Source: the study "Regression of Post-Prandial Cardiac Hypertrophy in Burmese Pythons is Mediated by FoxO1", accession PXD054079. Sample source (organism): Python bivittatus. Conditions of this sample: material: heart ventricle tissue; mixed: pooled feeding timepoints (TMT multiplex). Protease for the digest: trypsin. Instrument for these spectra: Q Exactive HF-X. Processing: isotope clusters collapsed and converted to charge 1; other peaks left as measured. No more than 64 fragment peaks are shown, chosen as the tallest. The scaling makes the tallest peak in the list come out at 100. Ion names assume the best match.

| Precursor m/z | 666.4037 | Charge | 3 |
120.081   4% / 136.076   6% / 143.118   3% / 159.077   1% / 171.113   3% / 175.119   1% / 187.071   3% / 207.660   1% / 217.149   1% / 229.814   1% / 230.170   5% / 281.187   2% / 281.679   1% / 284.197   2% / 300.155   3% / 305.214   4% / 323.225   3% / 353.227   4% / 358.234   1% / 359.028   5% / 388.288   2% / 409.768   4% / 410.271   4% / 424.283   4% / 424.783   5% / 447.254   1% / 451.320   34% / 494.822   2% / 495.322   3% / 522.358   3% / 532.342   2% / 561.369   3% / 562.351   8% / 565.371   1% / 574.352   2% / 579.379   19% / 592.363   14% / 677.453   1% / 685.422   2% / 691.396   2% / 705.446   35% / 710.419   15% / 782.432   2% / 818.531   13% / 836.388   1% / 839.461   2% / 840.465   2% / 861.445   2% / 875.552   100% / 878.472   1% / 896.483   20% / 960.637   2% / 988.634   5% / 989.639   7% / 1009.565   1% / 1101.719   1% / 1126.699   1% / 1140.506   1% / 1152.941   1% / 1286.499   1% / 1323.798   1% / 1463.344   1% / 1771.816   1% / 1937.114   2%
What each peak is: y1 = 451.320 | y2 = 579.379 | y3 = 710.419 | y4 = 839.461 | y5 = 896.483 | y6 = 1009.565 | b3 = 592.363 | b4 = 705.446 | b5 = 818.531 | b6 = 875.552 | b7 = 988.634 | b8 = 1101.719 | y2-H2O = 561.369 | y2-NH3 = 562.351 | y2-NH3²⁺ = 281.679 | y5-H2O = 878.472 | b3-H2O = 574.352 | a4 = 677.453 | a7 = 960.637 | int. LG-CO = 143.118 | int. GE-CO = 159.077 | int. LG = 171.113 | int. GE = 187.071 | int. LLG = 284.197 | int. LGE = 300.155 | tag ion = 305.214 | b7 isotope = 989.639
Likeliest peptide: [TMTpro]-SSLLLGILGEMQK[TMTpro], probability 99%
Modifications: a TMTpro tag on the N-terminus and a TMTpro tag on K13 | Elemental formula: C77[13C]14H159N17[15N]4O25S | Calculated monoisotopic mass: 1996.1888 Da | Precursor error: +0.2 ppm | Matched intensity: 78% | Cleavages seen: 10 of 12 | Taxon: Python bivittatus | Neutral mass: 1996.189 Da